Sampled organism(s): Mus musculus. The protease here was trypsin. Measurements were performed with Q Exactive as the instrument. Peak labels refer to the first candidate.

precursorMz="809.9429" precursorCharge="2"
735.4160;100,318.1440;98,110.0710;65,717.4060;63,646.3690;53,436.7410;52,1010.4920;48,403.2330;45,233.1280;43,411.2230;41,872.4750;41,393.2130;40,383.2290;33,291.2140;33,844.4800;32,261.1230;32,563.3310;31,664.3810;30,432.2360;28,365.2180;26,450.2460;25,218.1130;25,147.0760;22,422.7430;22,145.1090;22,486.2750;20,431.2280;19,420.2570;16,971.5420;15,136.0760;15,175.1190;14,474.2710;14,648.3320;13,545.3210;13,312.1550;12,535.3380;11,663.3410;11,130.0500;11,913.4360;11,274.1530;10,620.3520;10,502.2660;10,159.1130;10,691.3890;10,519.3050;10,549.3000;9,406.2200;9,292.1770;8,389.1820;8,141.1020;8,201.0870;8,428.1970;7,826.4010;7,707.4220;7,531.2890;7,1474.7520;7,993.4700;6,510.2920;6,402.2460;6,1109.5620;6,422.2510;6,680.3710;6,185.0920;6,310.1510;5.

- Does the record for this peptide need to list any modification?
  Yes. To be listed: an iTRAQ 4-plex tag on the N-terminus.

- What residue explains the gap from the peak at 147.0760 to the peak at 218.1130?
  Gap: 71.0370 | Match: alanine (A) | Residue mass: 71.0371

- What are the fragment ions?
  imm H at 110.0710, y1-NH3 at 130.0500, imm Y at 136.0760, whole tag at 145.1090, y1 at 147.0760, y2-NH3 at 201.0870, y2 at 218.1130, internal-PY-CO at 233.1280, internal-PY at 261.1230, b1 at 292.1770, internal-TAH at 310.1510, internal-PYG at 318.1440, a3 at 422.2510, internal-PYGI at 431.2280, b3-H2O at 432.2360, b7 2+ at 436.7410, b3 at 450.2460, b8 2+ at 486.2750, internal-PYGIA at 502.2660, a4 at 535.3380, b4-H2O at 545.3210, b4 at 563.3310, b5-H2O at 646.3690, y6 at 648.3320, b5 at 664.3810, a6 at 707.4220, b6-H2O at 717.4060, b6 at 735.4160, a7 at 844.4800, b7 at 872.4750, b8 at 971.5420

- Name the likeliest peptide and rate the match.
  (itraq4)-FGTITAHVPYGIAQ (almost certain, 99%)

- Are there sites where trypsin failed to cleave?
  No.